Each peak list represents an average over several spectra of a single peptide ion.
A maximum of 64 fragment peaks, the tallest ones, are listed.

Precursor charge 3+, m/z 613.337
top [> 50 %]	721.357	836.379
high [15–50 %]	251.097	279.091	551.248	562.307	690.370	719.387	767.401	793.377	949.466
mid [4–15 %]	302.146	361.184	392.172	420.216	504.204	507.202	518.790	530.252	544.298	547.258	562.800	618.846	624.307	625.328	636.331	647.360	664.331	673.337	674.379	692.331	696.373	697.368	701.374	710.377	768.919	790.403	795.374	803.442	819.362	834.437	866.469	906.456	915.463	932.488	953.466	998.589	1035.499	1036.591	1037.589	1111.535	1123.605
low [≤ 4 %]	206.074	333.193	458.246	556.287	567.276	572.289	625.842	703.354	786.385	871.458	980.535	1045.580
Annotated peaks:
y5 625.328
y6 +A 696.373
y7 +A 767.401
y8 +V 866.469
y10 +GL 1036.591
y10++ 518.790
y11 +S 1123.605
y11++ 562.307
y12++ +L 618.846
y13++ +G 647.360
y15++ +GS 719.387
y16++ +V 768.919
y17++ +M 834.437
b3 +VAM 302.146
b5 +VG 458.246
y15-H2O++ 710.377
b8-H2O 697.368
y11++ iso1 562.800
Matches:
1. VAMVGSGLSGLVAAHELAR: 0.99
Mods: none | Theoretical neutral mass: 1836.9880 Da | Matched intensity: 27% | Stretches of unproven order: V1-A2, G10-L11, H15-R19

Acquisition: Organism: Zea mays. The peptide ions were fragmented by CID.